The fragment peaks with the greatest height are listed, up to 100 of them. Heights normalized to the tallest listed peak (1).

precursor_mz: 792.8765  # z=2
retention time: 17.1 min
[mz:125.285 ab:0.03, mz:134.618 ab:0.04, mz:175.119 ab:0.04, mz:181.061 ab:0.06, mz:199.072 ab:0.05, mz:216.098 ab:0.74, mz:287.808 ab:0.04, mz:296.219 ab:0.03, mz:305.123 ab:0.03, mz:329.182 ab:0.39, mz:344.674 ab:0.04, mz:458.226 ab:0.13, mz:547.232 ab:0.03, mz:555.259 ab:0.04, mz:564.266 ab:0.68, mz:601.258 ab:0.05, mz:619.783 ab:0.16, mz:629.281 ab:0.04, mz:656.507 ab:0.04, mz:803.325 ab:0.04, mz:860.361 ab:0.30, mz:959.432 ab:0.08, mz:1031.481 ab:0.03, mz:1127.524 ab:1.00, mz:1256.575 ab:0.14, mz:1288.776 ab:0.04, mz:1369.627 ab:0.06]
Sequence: SQLEPAVGTTHC[Carbamidomethyl]ER
Probability: 99%
Other possibilities: -
PTMs: carbamidomethylation on C12 | Calculated mass: 1583.7362 Da | Precursor error: +1.4 ppm | Matched intensity: 88% | Bonds covered: 7 of 13 | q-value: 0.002 | From protein: Chitin-binding type-2 domain-containing protein (PSYICH_LOCUS14834, A0A9P0GFN5) | Location: 84-97 | Stretches of unproven order: S1-Q2, P5-A6, G8-T10, H11-E13
Fragment matches:
* 175.119 = y1
* 601.258 = y4
* 860.361 = y7
* 959.432 = y8
* 1127.524 = y10
* 564.266 = y10^2+
* 1256.575 = y11
* 1369.627 = y12
* 216.098 = b2
* 329.182 = b3
* 458.226 = b4
* 555.259 = y10-18^2+
* 619.783 = y11-18^2+
* 199.072 = b2-17

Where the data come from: Organism of origin: Psylliodes chrysocephalus. Sample conditions: material: whole body, adult females (pool of 4). Digestion protease: trypsin. Run on Q Exactive, fragmented with HCD.